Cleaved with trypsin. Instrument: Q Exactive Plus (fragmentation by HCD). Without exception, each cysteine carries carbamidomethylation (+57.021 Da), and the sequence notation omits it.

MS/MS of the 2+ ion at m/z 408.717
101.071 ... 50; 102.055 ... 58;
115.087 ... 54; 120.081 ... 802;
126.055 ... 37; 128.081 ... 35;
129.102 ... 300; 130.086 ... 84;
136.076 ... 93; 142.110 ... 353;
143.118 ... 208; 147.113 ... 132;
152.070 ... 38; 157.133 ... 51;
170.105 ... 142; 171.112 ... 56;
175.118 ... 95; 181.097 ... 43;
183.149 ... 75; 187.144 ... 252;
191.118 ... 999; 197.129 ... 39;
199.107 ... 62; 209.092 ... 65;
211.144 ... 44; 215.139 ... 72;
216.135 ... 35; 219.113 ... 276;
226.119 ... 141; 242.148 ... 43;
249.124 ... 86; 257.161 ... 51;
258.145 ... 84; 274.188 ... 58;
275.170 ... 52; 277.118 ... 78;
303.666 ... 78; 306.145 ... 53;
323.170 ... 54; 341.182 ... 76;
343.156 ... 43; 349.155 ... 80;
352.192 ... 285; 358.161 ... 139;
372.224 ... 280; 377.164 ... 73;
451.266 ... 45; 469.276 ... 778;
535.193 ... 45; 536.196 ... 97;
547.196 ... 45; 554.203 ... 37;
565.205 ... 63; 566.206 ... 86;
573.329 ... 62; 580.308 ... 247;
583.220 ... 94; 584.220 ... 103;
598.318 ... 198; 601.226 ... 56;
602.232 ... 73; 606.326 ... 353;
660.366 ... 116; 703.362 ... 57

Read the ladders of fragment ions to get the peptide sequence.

Precursor neutral mass is 815.419 Da (m/z 408.717, charge state 2+).

y ladder, starting at 19.018 for water plus a proton, read from the C-terminus:
y1 147.113: +128.095 = K
y2 275.170: +128.057 = Q
y3 372.224: +97.054 = P
y4 469.276: +97.052 = P
y5 598.318: +129.042 = E
The whole peptide (MH+) lies 218.11 above the last y ion, matching a gap, perhaps A + F

The steps fix <gap 218.11>EPPQK, where a mass stands for residues that they leave open.

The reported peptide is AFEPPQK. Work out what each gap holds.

218.11 Da is AF, whose residues add up to 218.106.
Calculated mass 815.418 Da; observed 815.419 Da.

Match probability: 0.99
Annotation: 101.071: imm. Q; 102.055: imm. E; 120.081: imm. F; 129.102: y1-H2O; 130.086: y1-NH3; 147.113: y1; 191.118: a2; 219.113: b2; 226.119: PQ internal; 249.124: FE-CO internal; 257.161: y2-H2O; 258.145: y2-NH3; 275.170: y2; 277.118: FE internal; 323.170: PPQ internal; 372.224: y3; 451.266: y4-H2O; 469.276: y4; 580.308: y5-H2O; 598.318: y5